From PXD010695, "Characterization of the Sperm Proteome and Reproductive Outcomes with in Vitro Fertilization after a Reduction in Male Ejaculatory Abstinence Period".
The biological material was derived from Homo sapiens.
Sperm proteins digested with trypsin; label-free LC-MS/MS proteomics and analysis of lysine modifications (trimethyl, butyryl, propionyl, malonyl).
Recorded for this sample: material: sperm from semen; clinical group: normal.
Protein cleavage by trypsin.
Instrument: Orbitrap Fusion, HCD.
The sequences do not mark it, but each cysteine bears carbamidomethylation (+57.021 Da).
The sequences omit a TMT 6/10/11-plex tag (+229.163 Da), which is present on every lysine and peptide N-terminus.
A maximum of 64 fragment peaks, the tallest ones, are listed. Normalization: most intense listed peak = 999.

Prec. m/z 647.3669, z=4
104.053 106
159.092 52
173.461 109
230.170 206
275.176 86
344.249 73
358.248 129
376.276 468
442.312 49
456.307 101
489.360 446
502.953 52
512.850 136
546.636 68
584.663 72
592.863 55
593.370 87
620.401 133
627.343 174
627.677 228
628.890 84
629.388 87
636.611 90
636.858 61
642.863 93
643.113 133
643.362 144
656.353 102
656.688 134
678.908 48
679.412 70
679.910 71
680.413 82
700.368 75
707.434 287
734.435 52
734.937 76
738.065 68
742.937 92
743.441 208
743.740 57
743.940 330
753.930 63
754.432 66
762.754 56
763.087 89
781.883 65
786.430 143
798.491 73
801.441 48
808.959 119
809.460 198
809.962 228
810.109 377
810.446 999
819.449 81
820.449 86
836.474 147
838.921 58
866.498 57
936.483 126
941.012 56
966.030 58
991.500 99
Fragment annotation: -
Possible identities: not identified